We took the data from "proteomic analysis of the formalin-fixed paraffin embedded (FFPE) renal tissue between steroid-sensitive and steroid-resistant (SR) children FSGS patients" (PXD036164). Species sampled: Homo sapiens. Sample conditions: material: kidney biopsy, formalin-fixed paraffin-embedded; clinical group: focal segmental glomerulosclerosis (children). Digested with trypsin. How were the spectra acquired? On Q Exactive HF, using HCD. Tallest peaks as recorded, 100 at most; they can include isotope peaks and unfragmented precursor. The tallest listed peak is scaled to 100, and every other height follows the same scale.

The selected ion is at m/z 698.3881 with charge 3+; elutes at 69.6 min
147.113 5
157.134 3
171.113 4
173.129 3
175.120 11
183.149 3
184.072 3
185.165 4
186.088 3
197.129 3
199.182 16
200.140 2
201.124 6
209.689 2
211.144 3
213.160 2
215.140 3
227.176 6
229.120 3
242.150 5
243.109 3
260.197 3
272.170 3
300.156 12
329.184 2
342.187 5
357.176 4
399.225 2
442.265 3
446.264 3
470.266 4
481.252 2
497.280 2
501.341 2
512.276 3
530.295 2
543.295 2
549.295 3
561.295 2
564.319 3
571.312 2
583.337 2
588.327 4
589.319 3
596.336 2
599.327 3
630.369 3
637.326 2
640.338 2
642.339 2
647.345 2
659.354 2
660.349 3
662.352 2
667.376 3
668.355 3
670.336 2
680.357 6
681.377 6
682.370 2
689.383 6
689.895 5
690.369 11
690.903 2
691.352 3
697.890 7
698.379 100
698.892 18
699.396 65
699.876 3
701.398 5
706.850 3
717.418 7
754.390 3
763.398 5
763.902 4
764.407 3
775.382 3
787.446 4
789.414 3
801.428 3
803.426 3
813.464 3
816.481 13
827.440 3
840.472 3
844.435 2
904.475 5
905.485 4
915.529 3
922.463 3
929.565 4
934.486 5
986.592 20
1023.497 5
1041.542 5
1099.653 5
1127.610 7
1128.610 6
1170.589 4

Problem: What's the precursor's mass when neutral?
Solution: Neutral mass = 3 × (m/z − 1.00728) = 2092.142 Da.

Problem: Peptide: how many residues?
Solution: The peptide has 18 residues.

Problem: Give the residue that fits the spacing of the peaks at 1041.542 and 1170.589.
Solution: The step is 129.047; glutamine (Q) with deamidation has residue mass 129.043 and matches it.

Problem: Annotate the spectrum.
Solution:
175.120  y1
199.182  a2
227.176  b2
446.264  y4
543.295  y5-H2O
561.295  y5
642.339  y11 2+
698.379  parent 3+
706.850  y12 2+
754.390  y13-H2O 2+
763.398  y13 2+
763.902  y13 2+ isotope
764.407  y13 2+ 2nd isotope
803.426  y7
904.475  y8
905.485  y8 isotope
1041.542  y9
1170.589  y10

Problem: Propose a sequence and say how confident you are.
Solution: {"LINQVLELQ(deam)HTLEDLSAR": 0.98}

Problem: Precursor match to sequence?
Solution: Calculation gives m/z 698.3794, hence an error of +12.4 ppm.